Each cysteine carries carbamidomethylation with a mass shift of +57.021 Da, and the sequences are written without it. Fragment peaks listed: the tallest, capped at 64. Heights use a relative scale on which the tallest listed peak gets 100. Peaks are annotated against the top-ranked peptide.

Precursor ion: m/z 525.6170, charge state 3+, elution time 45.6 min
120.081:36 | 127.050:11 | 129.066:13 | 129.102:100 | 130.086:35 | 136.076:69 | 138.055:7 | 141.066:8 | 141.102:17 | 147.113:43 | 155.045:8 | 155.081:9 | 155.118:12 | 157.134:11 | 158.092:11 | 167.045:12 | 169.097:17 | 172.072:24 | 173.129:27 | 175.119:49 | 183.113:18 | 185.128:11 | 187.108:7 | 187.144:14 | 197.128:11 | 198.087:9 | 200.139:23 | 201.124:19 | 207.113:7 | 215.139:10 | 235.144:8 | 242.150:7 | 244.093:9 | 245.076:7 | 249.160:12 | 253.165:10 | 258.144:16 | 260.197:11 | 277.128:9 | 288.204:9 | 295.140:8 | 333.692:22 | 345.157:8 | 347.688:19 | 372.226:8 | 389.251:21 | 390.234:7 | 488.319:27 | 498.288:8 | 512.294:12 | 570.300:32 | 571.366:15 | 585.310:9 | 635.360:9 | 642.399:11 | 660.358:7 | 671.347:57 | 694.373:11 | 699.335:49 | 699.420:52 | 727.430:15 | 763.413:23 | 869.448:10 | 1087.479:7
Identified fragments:
m/z 175.119: y1
m/z 288.204: y2
m/z 389.251: y3
m/z 488.319: y4
m/z 635.360: y5
m/z 763.413: y7
m/z 570.300: b5
m/z 869.448: b8
m/z 158.092: y1-NH3
m/z 372.226: y3-NH3
m/z 699.420: y7-CH4SO
m/z 253.165: b2-NH3
m/z 242.150: internal IGA
First choice: LREGNEIGAM[Oxidation]VTLR [99%]
PTMs: oxidation on M10; Monoisotopic mass: 1573.8246 Da; Mass error: +2.9 ppm; Intensity explained: 22%; Cleavages seen: 8 of 13; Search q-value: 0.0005; Source protein: Large ribosomal subunit protein uL5 (rplE, Q73PM0); Protein positions: 83-96; Taxon: Treponema denticola; Precursor neutral mass: 1573.829 Da; Order not fixed by the main ion series: L1-N5, E6-I7

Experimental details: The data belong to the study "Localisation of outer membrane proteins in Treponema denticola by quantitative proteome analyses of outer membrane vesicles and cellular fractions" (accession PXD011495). The sample was prepared from Treponema denticola ATCC 35405. Conditions of this sample: strain: ATCC 35405. Peptides were generated by digestion with trypsin. Source instrument: Q Exactive.